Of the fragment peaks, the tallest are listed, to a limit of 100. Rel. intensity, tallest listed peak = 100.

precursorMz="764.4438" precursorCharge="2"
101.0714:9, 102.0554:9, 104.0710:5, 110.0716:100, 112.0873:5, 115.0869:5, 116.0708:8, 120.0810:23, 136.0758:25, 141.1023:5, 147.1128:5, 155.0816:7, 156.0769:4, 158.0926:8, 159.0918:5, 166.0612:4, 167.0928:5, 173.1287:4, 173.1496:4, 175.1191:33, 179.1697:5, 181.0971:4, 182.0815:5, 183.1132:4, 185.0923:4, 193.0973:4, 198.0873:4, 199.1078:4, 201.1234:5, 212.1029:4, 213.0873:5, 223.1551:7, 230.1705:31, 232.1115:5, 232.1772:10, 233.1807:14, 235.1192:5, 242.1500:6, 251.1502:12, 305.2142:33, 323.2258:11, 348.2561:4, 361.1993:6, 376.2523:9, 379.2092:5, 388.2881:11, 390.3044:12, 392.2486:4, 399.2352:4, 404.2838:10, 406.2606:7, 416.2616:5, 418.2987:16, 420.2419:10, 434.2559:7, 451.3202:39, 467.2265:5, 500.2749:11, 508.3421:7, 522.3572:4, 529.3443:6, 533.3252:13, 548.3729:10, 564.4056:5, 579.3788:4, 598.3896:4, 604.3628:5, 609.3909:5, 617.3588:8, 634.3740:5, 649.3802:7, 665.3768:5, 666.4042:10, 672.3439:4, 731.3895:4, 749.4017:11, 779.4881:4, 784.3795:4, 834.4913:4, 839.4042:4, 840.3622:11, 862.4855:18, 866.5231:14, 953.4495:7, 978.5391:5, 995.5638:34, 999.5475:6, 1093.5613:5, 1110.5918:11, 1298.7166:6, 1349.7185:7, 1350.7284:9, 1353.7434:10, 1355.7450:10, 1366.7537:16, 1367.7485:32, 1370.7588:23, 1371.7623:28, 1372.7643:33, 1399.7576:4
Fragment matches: y1 175.1191 | y3 416.2616 | y4 529.3443 | y5 666.4042 | y6 779.4881 | y7 866.5231 | y8 995.5638 | y9 1110.5918 | b1 418.2987 | b2 533.3252 | b4 749.4017 | b5 862.4855 | b6 999.5475 | b6++ 500.2749 | y1-NH3 158.0926 | y3-NH3 399.2352 | y5-NH3 649.3802 | y8-NH3 978.5391 | y9-NH3 1093.5613 | b4-H2O 731.3895 | a1 390.3044 | a3 634.3740 | a5 834.4913 | int HLQ 379.2092 | int ESIH 467.2265 | imm(Q) 101.0714 | imm(E) 102.0554 | imm(H) 110.0716 | imm(R-NH3) 112.0873 | whole tag 305.2142
Assignment: [+304.2071]-IDESIHLQLR
Conf.: almost certain
Calculated mass: 1526.8741 Da
Bonds covered: 8 of 9
Protein match: Eukaryotic translation initiation factor 3 subunit L (EIF3L, Q9Y262)
Organism: Homo sapiens
Stretches of unproven order: Q8-L9

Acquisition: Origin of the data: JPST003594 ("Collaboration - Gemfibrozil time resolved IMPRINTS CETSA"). The material is from Homo sapiens. Recorded for this sample: strain: PC3; fraction: 8. The sample was digested using trypsin. How were the spectra acquired? On Q Exactive, using HCD.